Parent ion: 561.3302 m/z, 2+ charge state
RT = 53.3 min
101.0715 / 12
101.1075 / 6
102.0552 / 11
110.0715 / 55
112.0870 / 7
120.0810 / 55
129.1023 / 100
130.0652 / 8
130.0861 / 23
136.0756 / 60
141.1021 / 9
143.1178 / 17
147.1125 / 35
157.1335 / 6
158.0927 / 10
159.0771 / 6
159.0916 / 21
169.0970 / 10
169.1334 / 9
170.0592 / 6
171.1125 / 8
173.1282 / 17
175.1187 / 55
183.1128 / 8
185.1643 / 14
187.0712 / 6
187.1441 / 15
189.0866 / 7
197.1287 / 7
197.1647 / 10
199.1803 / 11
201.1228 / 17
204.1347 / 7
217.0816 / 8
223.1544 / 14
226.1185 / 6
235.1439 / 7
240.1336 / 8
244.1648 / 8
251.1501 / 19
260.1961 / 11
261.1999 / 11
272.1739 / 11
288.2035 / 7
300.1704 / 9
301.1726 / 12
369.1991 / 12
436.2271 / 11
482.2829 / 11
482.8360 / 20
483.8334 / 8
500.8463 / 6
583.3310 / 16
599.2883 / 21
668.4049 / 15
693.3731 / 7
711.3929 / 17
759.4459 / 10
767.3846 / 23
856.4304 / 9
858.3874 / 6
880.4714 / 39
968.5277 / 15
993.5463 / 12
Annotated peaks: {"immonium Y": 136.0756, "y1": 175.1187, "y7": 880.4714, "y6": 767.3846, "immonium Q": 101.0715, "y8": 993.5463, "y1-NH3": 158.0927, "y2": 288.2035, "immonium R-NH3": 112.0870, "a1": 101.1075}
Sequence: KILGYMQLR (99%)
Molecular formula: C51H88N14O12S; Theoretical neutral mass: 1120.6427 Da; Precursor error: +2.8 ppm; Intensity explained: 22%; Bonds covered: 5 of 8; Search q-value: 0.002; Protein match: NADH-ubiquinone oxidoreductase chain 1 (MT-ND1, P03886); Protein positions: 26-34; Organism: Homo sapiens; Observed mass: 1120.646 Da
Probable second peptide in the scan: HIANYISGIQTIGHR/3 at m/z 560.64, with b2 251.1501, y3 369.1991, b4 436.2271, y4 482.2829, y5 583.3310, b5 599.2883, y6 711.3929, b8 856.4304, y9 968.5277

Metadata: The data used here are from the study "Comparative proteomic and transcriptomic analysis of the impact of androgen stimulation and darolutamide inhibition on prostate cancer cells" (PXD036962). The specimen is from Homo sapiens. Sample details: strain: VCaP; material: prostate cancer cell line. Digest: trypsin. Peptides were fragmented with HCD and the spectra were recorded on Q Exactive Plus.